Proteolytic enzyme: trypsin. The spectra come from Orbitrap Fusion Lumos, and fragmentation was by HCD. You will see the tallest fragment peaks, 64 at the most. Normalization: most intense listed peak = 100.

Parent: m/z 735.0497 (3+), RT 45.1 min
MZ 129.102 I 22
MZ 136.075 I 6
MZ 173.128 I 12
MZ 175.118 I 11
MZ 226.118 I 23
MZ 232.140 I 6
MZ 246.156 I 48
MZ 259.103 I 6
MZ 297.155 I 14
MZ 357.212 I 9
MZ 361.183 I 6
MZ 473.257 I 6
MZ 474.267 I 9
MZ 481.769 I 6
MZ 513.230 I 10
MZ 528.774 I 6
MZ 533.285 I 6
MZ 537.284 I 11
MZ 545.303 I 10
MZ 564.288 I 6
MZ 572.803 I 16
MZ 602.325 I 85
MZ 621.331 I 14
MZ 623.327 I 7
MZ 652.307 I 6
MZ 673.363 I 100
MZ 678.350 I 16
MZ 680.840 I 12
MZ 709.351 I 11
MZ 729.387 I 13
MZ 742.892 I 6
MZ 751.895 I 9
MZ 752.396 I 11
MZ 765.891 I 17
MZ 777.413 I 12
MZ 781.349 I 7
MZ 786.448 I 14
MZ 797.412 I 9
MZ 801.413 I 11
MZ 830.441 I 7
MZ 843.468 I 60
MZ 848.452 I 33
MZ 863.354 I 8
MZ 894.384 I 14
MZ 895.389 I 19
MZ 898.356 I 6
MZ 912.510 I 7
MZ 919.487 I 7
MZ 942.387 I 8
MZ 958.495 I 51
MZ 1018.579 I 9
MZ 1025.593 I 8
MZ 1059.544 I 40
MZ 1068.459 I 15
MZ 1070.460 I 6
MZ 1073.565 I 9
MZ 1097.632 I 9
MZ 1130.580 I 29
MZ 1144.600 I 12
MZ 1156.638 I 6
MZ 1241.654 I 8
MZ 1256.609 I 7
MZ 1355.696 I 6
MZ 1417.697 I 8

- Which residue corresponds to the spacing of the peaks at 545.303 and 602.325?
  The gap comes to 57.022. The residue that fits is glycine (G), residue mass 57.021.

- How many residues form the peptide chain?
  21 residues.

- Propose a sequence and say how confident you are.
  KEVKYEAPQATDGLAGALDAR
How sure: 99%
Alternative assignments: none close

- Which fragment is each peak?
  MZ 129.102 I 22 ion none
MZ 136.075 I 6 ion imm(Y)
MZ 173.128 I 12 ion none
MZ 175.118 I 11 ion y(1)
MZ 226.118 I 23 ion internal-PQ
MZ 232.140 I 6 ion none
MZ 246.156 I 48 ion y(2)
MZ 259.103 I 6 ion none
MZ 297.155 I 14 ion internal-APQ
MZ 357.212 I 9 ion b(3)
MZ 361.183 I 6 ion y(3)
MZ 473.257 I 6 ion b(8)^2
MZ 474.267 I 9 ion y(4)
MZ 481.769 I 6 ion none
MZ 513.230 I 10 ion internal-PQATD
MZ 528.774 I 6 ion b(9)-NH3^2
MZ 533.285 I 6 ion none
MZ 537.284 I 11 ion b(9)^2
MZ 545.303 I 10 ion y(5)
MZ 564.288 I 6 ion b(10)-NH3^2
MZ 572.803 I 16 ion b(10)^2
MZ 602.325 I 85 ion y(6)
MZ 621.331 I 14 ion none
MZ 623.327 I 7 ion b(11)^2
MZ 652.307 I 6 ion none
MZ 673.363 I 100 ion y(7)
MZ 678.350 I 16 ion y(14)^2
MZ 680.840 I 12 ion b(12)^2
MZ 709.351 I 11 ion b(13)^2
MZ 729.387 I 13 ion none
MZ 742.892 I 6 ion none
MZ 751.895 I 9 ion none
MZ 752.396 I 11 ion none
MZ 765.891 I 17 ion b(14)^2
MZ 777.413 I 12 ion b(6)
MZ 781.349 I 7 ion none
MZ 786.448 I 14 ion y(8)
MZ 797.412 I 9 ion none
MZ 801.413 I 11 ion b(15)^2
MZ 830.441 I 7 ion b(7)-H2O
MZ 843.468 I 60 ion y(9)
MZ 848.452 I 33 ion b(7)
MZ 863.354 I 8 ion none
MZ 894.384 I 14 ion none
MZ 895.389 I 19 ion none
MZ 898.356 I 6 ion none
MZ 912.510 I 7 ion none
MZ 919.487 I 7 ion none
MZ 942.387 I 8 ion none
MZ 958.495 I 51 ion y(10)
MZ 1018.579 I 9 ion none
MZ 1025.593 I 8 ion none
MZ 1059.544 I 40 ion y(11)
MZ 1068.459 I 15 ion none
MZ 1070.460 I 6 ion none
MZ 1073.565 I 9 ion b(9)
MZ 1097.632 I 9 ion none
MZ 1130.580 I 29 ion y(12)
MZ 1144.600 I 12 ion b(10)
MZ 1156.638 I 6 ion none
MZ 1241.654 I 8 ion none
MZ 1256.609 I 7 ion none
MZ 1355.696 I 6 ion y(14)
MZ 1417.697 I 8 ion b(13)

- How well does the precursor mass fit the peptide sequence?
  The mass error is -0.4 ppm, as the calculated m/z is 735.0500.

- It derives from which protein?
  Target of Myb1 membrane trafficking protein (TOM1, O60784), residues 382 to 402.

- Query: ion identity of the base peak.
  The signal at m/z 673.363 is annotated y(7): the last 7 residues (AGALDAR), charge 1+.